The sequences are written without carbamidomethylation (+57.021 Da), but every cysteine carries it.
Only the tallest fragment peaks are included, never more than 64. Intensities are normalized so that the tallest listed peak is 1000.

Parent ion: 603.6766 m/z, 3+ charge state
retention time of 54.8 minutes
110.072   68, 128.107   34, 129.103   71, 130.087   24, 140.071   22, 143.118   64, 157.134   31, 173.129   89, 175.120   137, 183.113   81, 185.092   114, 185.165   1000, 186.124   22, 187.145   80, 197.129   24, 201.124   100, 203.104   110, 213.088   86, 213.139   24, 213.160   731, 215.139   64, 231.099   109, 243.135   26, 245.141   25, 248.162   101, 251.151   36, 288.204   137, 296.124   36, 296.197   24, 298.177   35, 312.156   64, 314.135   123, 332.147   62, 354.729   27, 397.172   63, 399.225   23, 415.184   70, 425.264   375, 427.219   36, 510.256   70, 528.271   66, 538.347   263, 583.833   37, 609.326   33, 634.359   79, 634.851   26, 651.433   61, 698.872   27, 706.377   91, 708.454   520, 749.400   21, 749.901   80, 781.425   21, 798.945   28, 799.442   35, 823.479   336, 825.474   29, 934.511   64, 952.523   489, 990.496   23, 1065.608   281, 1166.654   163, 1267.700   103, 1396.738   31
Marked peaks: 175.120 = y1, 288.204 = y2, 425.264 = y3, 538.347 = y4, 651.433 = y5, 708.454 = y6, 354.729 = y6 2+, 823.479 = y7, 952.523 = y8, 1065.608 = y9, 1166.654 = y10, 583.833 = y10 2+, 1267.700 = y11, 634.359 = y11 2+, 1396.738 = y12, 698.872 = y12 2+, 749.400 = y13 2+, 798.945 = y14 2+, 213.160 = b2, 934.511 = y8-H2O, 185.165 = a2, 173.129 = VT-CO internal, 183.113 = VT-H2O internal, 185.092 = TT-H2O internal, 187.145 = TL-CO internal, 197.129 = TL-H2O internal, 201.124 = VT internal, 203.104 = TT internal, 213.088 = TE-H2O internal, 215.139 = TL internal, 231.099 = TE internal, 243.135 = LE internal, 251.151 = IH internal, 314.135 = TET-H2O internal, 332.147 = TET internal, 399.225 = N[+0.9840]GLI internal, 415.184 = LEN[+0.9840]G internal, 110.072 = Imm-H, 799.442 = y14 2+ iso1
Proposed sequence: VLVTETTLEN[+0.9840]GLIHLR
Reliability: very strong
Modifications: deamidation on N10 | Theoretical neutral mass: 1808.0044 Da | Precursor mass error: +2.0 ppm | Share of listed intensity explained: 85% | Source protein: DNA polymerase subunit gamma-2 (POLG2, Q9UHN1) | Taxon: Homo sapiens | Stretches of unproven order: V1-L2

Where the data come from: The sample analysed here came from Homo sapiens. Fragmentation type: HCD.